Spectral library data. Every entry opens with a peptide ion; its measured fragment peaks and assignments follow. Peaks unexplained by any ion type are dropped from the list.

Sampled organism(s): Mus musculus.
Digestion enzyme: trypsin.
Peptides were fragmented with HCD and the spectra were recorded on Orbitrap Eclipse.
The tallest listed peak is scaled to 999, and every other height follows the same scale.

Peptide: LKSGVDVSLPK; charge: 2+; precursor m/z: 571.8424
84.081 (143) "immonium K-NH3"
86.097 (181) "immonium L/I"
129.103 (999) "y1-H2O+"
130.087 (20) "y1-NH3+"
147.113 (74) "y1+"
225.161 (29) "b2-NH3+"
226.157 (45) "y2-H2O+"
242.188 (118) "b2+"
244.167 (279) "y2+"
329.220 (31) "b3+"
357.250 (25) "y3+"
359.158 (34) "internal SGVD"
543.348 (21) "y5+"
563.335 (38) "precursor-NH3++"
814.471 (21) "y8+"
882.502 (20) "b9-NH3+"
901.498 (135) "y9+"
Estimated probability: 99%

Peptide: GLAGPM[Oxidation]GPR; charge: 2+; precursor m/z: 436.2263
86.096 (999) "immonium L/I"
143.118 (414) "a2+"
171.113 (196) "b2+"
175.119 (189) "y1+"
255.145 (78) "y2-NH3+"
272.171 (118) "y2+"
287.144 (218) "y5++"
315.656 (99) "y6++"
329.193 (77) "y3+"
509.284 (79) "y5-CH4SO+"
566.305 (127) "y6-CH4SO+"
573.284 (75) "y5+"
630.302 (109) "y6+"
637.342 (205) "y7-CH4SO+"
701.342 (171) "y7+"
Estimated probability: 99%

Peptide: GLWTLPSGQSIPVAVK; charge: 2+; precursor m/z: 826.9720
101.071 (79) "immonium Q"
129.102 (266) "y1-H2O+"
130.086 (99) "y1-NH3+"
143.118 (117) "a2+"
147.113 (127) "y1+"
159.091 (732) "immonium W"
171.112 (107) "b2+"
197.128 (111) "internal PV"
201.123 (71) "internal SI"
215.140 (64) "internal TL"
268.165 (176) "internal PVA"
270.124 (226) "internal WT-H2O"
288.134 (123) "internal WT"
317.218 (92) "y3+"
357.192 (124) "b3+"
367.234 (248) "internal PVAV"
370.173 (270) "internal PSGQ"
440.230 (381) "b4-H2O+"
457.204 (74) "internal PSGQS"
458.240 (276) "b4+"
513.340 (999) "y5+"
541.818 (137) "y11++"
553.313 (132) "b5-H2O+"
570.290 (114) "internal PSGQSI"
713.461 (92) "y7+"
985.578 (106) "y10+"
1064.612 (60) "y11-H2O+"
1082.619 (973) "y11+"
1195.710 (61) "y12+"
Estimated probability: 99%

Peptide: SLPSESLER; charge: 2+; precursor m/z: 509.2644
84.044 (216) "immonium E-H2O"
86.096 (999) "immonium L/I"
102.055 (130) "immonium E"
173.128 (700) "a2+"
175.119 (489) "y1+"
201.123 (312) "b2+"
409.207 (486) "y7++"
417.246 (265) "y3+"
500.262 (323) "precursor-H2O++"
504.279 (102) "y4+"
583.272 (117) "b6-H2O+"
601.287 (91) "b6+"
633.320 (150) "y5+"
720.354 (321) "y6+"
817.411 (542) "y7+"
Estimated probability: 99%